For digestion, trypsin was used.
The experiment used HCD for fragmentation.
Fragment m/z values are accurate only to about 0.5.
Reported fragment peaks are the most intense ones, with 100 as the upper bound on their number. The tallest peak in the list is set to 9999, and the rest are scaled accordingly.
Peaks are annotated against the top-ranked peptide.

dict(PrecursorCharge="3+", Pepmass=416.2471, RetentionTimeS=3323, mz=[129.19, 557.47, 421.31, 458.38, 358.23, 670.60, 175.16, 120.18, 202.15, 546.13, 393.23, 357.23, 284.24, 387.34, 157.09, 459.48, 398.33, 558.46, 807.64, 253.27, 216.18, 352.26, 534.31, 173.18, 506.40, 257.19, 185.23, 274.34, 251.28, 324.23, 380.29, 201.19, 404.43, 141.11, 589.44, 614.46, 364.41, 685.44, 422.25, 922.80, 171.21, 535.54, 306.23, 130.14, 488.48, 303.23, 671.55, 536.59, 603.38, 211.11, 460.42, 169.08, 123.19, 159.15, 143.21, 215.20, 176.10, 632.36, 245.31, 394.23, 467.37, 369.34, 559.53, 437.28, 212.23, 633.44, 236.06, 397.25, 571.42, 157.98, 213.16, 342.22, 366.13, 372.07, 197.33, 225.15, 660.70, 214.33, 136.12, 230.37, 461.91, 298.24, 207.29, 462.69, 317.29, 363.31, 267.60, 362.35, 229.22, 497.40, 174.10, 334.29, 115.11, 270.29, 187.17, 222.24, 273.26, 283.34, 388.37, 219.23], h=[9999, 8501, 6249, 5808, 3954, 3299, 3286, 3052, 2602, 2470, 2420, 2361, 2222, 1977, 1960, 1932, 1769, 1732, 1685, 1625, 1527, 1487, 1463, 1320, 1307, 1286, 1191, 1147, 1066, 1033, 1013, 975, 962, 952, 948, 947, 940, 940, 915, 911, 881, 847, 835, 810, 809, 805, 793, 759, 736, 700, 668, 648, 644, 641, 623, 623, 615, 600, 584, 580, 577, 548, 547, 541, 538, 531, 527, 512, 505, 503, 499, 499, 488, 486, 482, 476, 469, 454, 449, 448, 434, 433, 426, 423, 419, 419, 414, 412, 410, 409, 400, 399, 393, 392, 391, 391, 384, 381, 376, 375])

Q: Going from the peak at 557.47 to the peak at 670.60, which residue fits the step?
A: The gap equals 113.13 and corresponds to leucine or isoleucine (L/I), which has a residue mass of 113.08.

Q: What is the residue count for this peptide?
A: Residues: 12.

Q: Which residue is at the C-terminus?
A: That is arginine (R).

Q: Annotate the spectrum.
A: 175.16 -> y1 | 274.34 -> y2 | 387.34 -> y3 | 458.38 -> y4 | 557.47 -> y5 | 670.60 -> y6 | 807.64 -> y7 | 404.43 -> y7(2+) | 461.91 -> y8(2+) | 497.40 -> y9(2+) | 546.13 -> y10(2+) | 257.19 -> y2-NH3 | 369.34 -> y3-H2O | 488.48 -> y9-H2O(2+) | 129.19 -> a2 | 157.09 -> b2 or y1-H2O | 388.37 -> y3+i | 459.48 -> y4+i | 558.46 -> y5+i | 671.55 -> y6+i

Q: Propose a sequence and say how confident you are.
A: GVPADHIVAIVR
Estimated confidence: near certain
Other possibilities: none found